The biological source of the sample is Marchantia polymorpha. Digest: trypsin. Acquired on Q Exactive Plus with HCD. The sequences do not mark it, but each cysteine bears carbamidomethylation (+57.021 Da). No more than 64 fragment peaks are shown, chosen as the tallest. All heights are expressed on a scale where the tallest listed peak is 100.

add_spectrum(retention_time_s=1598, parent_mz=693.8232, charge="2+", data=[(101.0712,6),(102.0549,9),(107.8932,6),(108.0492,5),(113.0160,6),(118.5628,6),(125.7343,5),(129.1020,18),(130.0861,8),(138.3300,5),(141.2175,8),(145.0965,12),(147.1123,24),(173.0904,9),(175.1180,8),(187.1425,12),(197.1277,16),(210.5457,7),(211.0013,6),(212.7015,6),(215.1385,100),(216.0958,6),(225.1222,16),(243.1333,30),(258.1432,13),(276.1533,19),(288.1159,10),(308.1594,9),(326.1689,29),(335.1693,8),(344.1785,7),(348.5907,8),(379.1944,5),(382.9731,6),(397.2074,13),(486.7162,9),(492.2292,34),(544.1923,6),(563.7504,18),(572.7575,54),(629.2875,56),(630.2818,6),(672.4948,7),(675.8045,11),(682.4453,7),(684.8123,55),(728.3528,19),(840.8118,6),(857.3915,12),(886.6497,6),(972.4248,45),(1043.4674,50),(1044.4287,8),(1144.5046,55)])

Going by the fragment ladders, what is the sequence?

Precursor m/z 693.8232 at 2+ works out to 1385.632 Da neutral mass.

In the y series, reading runs from the C-terminus and begins at water plus a proton (19.018):
y1 147.1123: +128.0945 = K
y2 276.1533: +129.0410 = E
y4 492.2292: +216.0759 = a gap, perhaps D + T, or E + S
y5 629.2875: +137.0583 = H
y6 728.3528: +99.0653 = V
y7 857.3915: +129.0387 = E
y8 972.4248: +115.0333 = D
y9 1043.4674: +71.0426 = A
y10 1144.5046: +101.0372 = T
Beyond the last y ion, up to the whole peptide (MH+): 242.13 = a gap, perhaps E + L/I, or K + N

b ladder from the N-terminus, baseline proton = 1.007:
b2 243.1333: +242.1260 = a gap, perhaps E + L/I, or K + N
b3 344.1785: +101.0452 = T

That gives [242.1260 Da]TADEVH[216.0759 Da]EK; these steps do not settle the rest.

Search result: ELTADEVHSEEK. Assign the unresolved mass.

The gap of 242.1260 is EL, calculated 242.127.
The gap of 216.0759 is SE, calculated 216.075.
Peptide mass: 1385.631 Da (calculated).

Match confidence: very strong, 99%
Peak annotations: 102.0549 [a1+], 129.1020 [y1-H2O+], 130.0861 [y1-NH3+], 145.0965 [internal TA-CO], 147.1123 [y1+], 173.0904 [internal TA], 215.1385 [a2+], 225.1222 [b2-H2O+], 243.1333 [b2+], 258.1432 [y2-H2O+], 276.1533 [y2+], 288.1159 [internal TAD], 326.1689 [b3-H2O+], 344.1785 [b3+], 397.2074 [b4-H2O+], 486.7162 [y8++], 492.2292 [y4+], 563.7504 [y10-H2O++], 572.7575 [y10++], 629.2875 [y5+], 684.8123 [prec-H2O++], 728.3528 [y6+], 857.3915 [y7+], 972.4248 [y8+], 1043.4674 [y9+], 1144.5046 [y10+]